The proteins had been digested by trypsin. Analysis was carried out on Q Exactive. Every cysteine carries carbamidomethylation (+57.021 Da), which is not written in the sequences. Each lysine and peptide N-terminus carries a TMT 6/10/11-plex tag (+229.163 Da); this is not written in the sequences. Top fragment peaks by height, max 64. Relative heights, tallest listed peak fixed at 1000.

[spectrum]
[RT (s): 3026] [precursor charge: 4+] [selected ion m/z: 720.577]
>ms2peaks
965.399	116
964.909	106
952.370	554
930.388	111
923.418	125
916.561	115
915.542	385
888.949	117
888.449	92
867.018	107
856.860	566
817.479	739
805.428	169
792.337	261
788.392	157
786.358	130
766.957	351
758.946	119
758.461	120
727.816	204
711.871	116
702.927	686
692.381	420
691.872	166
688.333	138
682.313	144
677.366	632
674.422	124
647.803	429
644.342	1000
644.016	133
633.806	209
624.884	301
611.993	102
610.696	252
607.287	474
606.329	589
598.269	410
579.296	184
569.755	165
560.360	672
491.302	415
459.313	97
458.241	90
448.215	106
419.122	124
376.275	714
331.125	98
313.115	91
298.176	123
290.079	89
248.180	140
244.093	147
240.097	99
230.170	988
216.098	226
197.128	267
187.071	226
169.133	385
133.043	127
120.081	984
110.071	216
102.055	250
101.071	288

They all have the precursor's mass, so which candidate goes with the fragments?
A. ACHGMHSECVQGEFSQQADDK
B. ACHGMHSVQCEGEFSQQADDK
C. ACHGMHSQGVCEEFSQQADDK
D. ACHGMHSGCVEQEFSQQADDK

C, which is ACHGMHSQGVCEEFSQQADDK. The b and y ions that match come to 10 for A, 10 for B, 14 for C and 10 for D.

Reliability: confident
Peaks accounted for:
mz,ion
101.07,immonium Q
102.06,immonium E
110.07,immonium H
120.08,immonium F
133.04,immonium C(cam)
230.17,whole tag
376.28,y(1)
419.12,internal CEE
458.24,y(6)-H2O^2+
491.30,y(2)
569.76,b(8)^2+
598.27,b(9)^2+
606.33,y(3)
647.80,b(10)^2+
677.37,y(4)
727.82,b(11)^2+
786.36,b(5)
788.39,y(5)-NH3
792.34,b(12)^2+
805.43,y(5)
856.86,b(13)^2+
923.42,b(6)
930.39,b(14)^2+
964.91,b(15)-H2O^2+
965.40,b(15)-NH3^2+